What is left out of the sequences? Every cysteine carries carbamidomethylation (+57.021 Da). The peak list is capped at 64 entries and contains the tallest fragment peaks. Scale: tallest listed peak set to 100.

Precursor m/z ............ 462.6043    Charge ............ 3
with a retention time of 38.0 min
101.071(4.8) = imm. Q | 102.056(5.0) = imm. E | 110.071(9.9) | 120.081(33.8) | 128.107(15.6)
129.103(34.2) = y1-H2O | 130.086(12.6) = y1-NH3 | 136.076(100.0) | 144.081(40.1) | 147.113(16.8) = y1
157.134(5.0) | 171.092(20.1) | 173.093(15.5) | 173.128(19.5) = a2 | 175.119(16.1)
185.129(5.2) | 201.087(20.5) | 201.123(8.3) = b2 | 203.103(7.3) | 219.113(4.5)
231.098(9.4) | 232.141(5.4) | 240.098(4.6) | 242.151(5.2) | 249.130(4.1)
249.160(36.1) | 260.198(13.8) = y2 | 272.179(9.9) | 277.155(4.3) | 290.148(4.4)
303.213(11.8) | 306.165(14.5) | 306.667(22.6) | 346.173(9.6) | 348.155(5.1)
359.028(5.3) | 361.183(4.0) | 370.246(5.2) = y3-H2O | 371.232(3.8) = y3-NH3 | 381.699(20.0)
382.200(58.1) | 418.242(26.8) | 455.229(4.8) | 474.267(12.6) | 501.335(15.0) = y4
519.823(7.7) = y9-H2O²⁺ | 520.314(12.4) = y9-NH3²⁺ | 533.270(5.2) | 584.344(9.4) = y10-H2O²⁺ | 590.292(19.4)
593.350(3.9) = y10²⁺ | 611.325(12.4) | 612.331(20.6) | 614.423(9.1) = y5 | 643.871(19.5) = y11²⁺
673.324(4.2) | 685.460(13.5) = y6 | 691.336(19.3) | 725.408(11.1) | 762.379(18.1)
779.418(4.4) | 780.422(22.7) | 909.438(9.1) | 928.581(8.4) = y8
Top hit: VTEQDKAILQLK
Match confidence: 0.99
Theoretical neutral mass: 1384.7926 Da
Mass error: -1.1 ppm
Matched intensity: 24%
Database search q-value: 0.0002
Protein match: Charged multivesicular body protein 6 (CHMP6, Q96FZ7)
Residues: 13-24
Taxon: Homo sapiens
Precursor neutral mass: 1384.791 Da
Residues whose order the peaks leave open: E3-Q4, D5-K6, L9-Q10

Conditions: This sample is of Homo sapiens origin. Experimental condition: run type: fraction series; material: kidney cortex biopsy, pooled; fraction: gel slice 17. Digestion: trypsin. The spectra were recorded on Q Exactive HF.